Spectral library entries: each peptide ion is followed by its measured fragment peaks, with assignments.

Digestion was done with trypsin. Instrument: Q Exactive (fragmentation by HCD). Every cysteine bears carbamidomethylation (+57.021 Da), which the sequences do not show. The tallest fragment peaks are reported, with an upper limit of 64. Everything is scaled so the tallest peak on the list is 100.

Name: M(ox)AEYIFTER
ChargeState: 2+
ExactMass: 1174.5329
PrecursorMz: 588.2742
peak_mz: [84.045,84.081,86.097,91.927,99.056,102.055,110.071,120.081,127.087,129.102,130.032,136.076,147.113,155.081,157.133,158.092,175.119,183.149,185.128,187.144,191.085,211.071,211.144,215.139,219.080,226.119,233.092,249.160,256.092,256.129,261.155,266.113,278.113,284.124,287.136,293.113,304.161,332.193,348.122,369.213,374.135,380.159,388.181,405.209,484.230,511.184,519.748,535.252,547.269,552.277,556.274,592.251,594.811,595.312,665.361,699.880,700.381,752.394,828.423,899.460,939.456,957.467,1028.503,1038.489]
int: [11,14,68,5,7,19,7,18,34,24,6,81,8,30,12,6,44,8,12,5,100,5,7,5,94,6,9,5,12,9,6,8,18,29,5,7,7,6,55,5,10,5,8,21,9,7,12,5,11,81,11,5,6,8,56,11,21,8,79,6,11,61,20,30]
annotation: ["Imm-E-H2O",null,"Imm-L/I",null,null,"Imm-E",null,"Imm-F",null,null,null,"Imm-Y",null,"b2-CH4SO",null,"y1-NH3","y1",null,null,null,"a2",null,null,null,"b2",null,null,null,null,null,null,null,null,"b3-CH4SO","y2-NH3","EY internal","y2",null,"b3",null,null,null,"y3-NH3","y3",null,"b4",null,"y4-NH3",null,"y4","p-CH4SO++",null,null,null,"y5",null,null,null,"y6",null,"y7-H2O","y7","y8",null]
Certainty: 99%

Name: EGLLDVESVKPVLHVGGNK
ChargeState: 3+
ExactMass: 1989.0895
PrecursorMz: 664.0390
peak_mz: [147.113,159.092,159.113,169.061,173.128,183.113,187.071,187.108,197.128,199.071,199.180,200.140,201.123,215.102,228.171,229.118,244.093,249.159,254.150,282.145,283.144,287.099,298.140,300.155,306.167,316.150,342.203,344.145,367.234,375.199,395.229,397.208,413.167,431.177,447.271,460.769,474.267,510.256,512.236,524.817,525.318,546.339,611.326,617.869,618.369,673.383,673.884,682.389,724.407,731.920,732.427,780.432,780.928,789.436,789.939,837.469,845.978,902.517,920.531,928.406,931.526,1048.626,1147.695,1234.724]
int: [14,17,7,17,7,10,45,15,7,8,9,8,13,12,7,16,6,6,14,13,9,8,13,28,7,10,11,9,17,32,11,6,15,8,8,9,24,26,11,6,6,8,19,11,11,8,9,27,14,20,21,6,7,47,50,6,27,13,100,6,6,22,6,8]
annotation: ["y1",null,"SV-CO internal","b2-H2O",null,null,"b2","SV internal","PV internal",null,null,null,"LD-CO internal","DV internal","VK internal","LD internal",null,null,null,"b3-H2O",null,null,"VES-H2O internal","b3","y6++","VES internal","LLD internal","DVE internal",null,"y4","b4-H2O",null,null,"DVES internal","PVLH internal","y9++","y5","b5-H2O",null,"y10++","y10++ isotope","PVLHV internal","y6","y12++","y12++ isotope","y13-H2O++","y13-H2O++ isotope","y13++","y7","y14++","y14++ isotope","y15-H2O++","y15-NH3++","y15++","y15++ isotope","y16-NH3++","y16++","y17++","y9",null,null,"y10","y11","y12"]
Certainty: 99%

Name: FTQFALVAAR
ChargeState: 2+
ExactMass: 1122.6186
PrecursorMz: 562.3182
peak_mz: [83.050,84.045,84.081,86.097,101.071,103.054,110.071,119.082,120.081,129.066,129.102,131.118,136.075,147.113,157.133,158.092,159.091,159.112,169.133,175.119,176.107,185.128,186.091,187.107,191.117,195.076,201.123,203.117,212.103,219.112,221.128,229.118,229.129,230.113,230.128,231.112,240.097,246.156,248.139,249.123,258.123,276.134,284.196,298.139,300.166,317.193,330.144,332.196,347.170,359.171,365.218,377.181,416.261,429.252,443.225,529.345,600.382,709.386,747.449,849.464,858.482,875.508,895.485,976.555]
int: [2,22,4,36,53,2,4,7,100,2,4,3,6,4,4,4,3,4,3,20,34,3,4,4,3,4,24,3,4,5,34,7,4,15,6,27,3,7,9,10,3,4,3,6,7,21,3,4,3,14,4,8,25,21,3,29,49,6,57,4,10,29,4,5]
annotation: [null,"Imm-Q-NH3",null,"Imm-L/I","Imm-Q",null,null,null,"Imm-F",null,null,null,null,null,"AL-CO internal","y1-NH3",null,null,null,"y1",null,"AL internal",null,null,"FA-CO internal",null,null,null,"TQ-H2O internal","FA internal","a2",null,"y2-NH3","TQ internal",null,"b2-H2O",null,"y2","QF-CO internal","b2",null,"QF internal","ALV internal",null,"y3-NH3","y3",null,"FAL internal","QFA internal","b3-H2O",null,"b3","y4",null,null,"y5","y6",null,"y7",null,"y8-NH3","y8",null,"y9"]
Certainty: 99%

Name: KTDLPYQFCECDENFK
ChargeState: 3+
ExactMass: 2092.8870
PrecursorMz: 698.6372
peak_mz: [147.113,165.102,173.128,181.097,183.149,185.164,197.164,199.071,211.144,213.159,230.149,231.112,233.128,245.077,261.123,262.085,272.070,276.065,278.162,290.080,291.080,292.129,294.181,299.171,308.106,327.165,330.165,345.176,359.120,387.096,389.181,391.197,405.107,408.223,430.266,440.251,442.228,458.260,485.307,519.153,519.256,527.319,536.250,537.267,551.201,555.313,652.294,690.382,718.377,735.403,755.442,812.324,828.421,829.409,846.435,923.355,941.366,993.503,1084.373,1101.396,1106.509,1184.638,1248.466,1359.503]
int: [25,25,9,9,9,15,9,10,10,9,9,9,42,13,37,13,9,10,14,25,8,16,35,8,13,11,9,17,8,15,56,10,13,38,22,19,8,100,14,9,17,13,13,34,10,78,31,21,61,16,8,68,14,12,59,21,73,19,15,63,9,8,47,10]
annotation: ["y1",null,null,null,"LP-CO internal",null,null,null,"LP internal",null,"b2",null,"PY-CO internal","DE internal","PY internal","CE-CO internal","CE-H2O internal","CD internal","b5++","CE internal",null,"YQ internal","y2",null,"FC internal","b3-H2O","TDL internal","b3","DEN internal","ECD-H2O internal","PYQ internal","y3-NH3","ECD internal","y3","a4","b4-H2O",null,"b4",null,"CDEN internal","y4-H2O","a5","PYQF internal","y4","y8++","b5","y5","a6","b6",null,null,"y6","b7-H2O","b7-NH3","b7","y7-H2O","y7","b8","y8-NH3","y8",null,null,"y9","y10-NH3"]
Certainty: 99%